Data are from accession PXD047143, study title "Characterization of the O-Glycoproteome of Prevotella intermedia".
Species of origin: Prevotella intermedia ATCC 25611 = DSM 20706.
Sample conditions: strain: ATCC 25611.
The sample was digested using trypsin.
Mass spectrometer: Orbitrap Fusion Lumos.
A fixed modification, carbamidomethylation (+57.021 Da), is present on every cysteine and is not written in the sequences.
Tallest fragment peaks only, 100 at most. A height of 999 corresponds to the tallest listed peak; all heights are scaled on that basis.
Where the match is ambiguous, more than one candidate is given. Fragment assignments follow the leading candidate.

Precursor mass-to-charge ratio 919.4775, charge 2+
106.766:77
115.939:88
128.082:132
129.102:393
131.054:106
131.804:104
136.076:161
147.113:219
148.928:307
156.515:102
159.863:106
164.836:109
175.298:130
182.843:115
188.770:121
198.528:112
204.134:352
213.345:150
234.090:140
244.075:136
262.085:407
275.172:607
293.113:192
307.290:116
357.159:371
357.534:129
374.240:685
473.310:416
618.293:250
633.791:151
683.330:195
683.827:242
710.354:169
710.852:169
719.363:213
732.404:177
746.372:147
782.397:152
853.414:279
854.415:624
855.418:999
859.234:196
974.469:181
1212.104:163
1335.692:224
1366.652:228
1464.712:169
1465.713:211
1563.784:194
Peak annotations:
147.113: y1
204.134: y2
275.172: y3
374.240: y4
473.310: y5
1335.692: y12
732.404: y13 2+
262.085: b2
618.293: b5
974.469: b8
633.791: b10 2+
683.330: b11 2+
1464.712: b12
1563.784: b13
782.397: b13 2+
129.102: y1-H2O
244.075: b2-H2O
357.159: b3-H2O
234.090: a2
293.113: int. YE
136.076: immonium Y
683.827: b11 2+ isotope
1465.713: b12 isotope
Best candidate: (+43.01)-MSIKDNNKYEVVVAGK, 35% or something else, 65%
Measured neutral mass: 1836.940 Da